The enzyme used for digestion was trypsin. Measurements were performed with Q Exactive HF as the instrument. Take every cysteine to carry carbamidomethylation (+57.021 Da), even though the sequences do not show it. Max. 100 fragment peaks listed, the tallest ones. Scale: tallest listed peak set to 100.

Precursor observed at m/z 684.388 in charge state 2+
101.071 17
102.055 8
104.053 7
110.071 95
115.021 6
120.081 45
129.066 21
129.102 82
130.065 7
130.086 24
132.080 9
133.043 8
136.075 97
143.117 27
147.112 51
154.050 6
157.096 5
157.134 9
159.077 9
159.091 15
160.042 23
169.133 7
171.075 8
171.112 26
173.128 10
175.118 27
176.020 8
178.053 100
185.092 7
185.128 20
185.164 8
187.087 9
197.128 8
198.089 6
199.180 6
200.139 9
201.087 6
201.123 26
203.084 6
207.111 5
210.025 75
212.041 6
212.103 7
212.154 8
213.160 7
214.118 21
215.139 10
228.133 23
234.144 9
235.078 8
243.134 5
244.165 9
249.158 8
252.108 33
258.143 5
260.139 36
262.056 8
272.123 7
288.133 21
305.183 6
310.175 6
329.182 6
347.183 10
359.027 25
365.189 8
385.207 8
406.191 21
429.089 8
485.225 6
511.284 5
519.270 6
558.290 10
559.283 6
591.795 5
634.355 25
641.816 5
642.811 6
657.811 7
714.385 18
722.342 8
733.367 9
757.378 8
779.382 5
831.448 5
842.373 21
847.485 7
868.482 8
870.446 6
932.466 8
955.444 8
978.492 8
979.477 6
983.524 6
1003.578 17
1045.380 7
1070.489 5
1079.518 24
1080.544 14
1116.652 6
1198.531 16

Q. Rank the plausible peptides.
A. HNLGVTLLQSASK
Confidence in the match: secure, 99%
Could also be: none

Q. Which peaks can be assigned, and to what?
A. 101.071 Q immonium, 110.071 H immonium, 129.102 y1-H2O, 130.086 y1-NH3, 147.112 y1, 234.144 y2, 235.078 b2-NH3, 252.108 b2, 305.183 y3, 347.183 b3-H2O, 365.189 b3, 847.485 y8, 1003.578 y10, 1116.652 y11

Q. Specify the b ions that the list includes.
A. b2 and b3.

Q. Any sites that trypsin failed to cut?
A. None present.

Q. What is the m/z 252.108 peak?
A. The peak at m/z 252.108 is assigned to b2, which represents the first 2 residues (HN), charge 1+.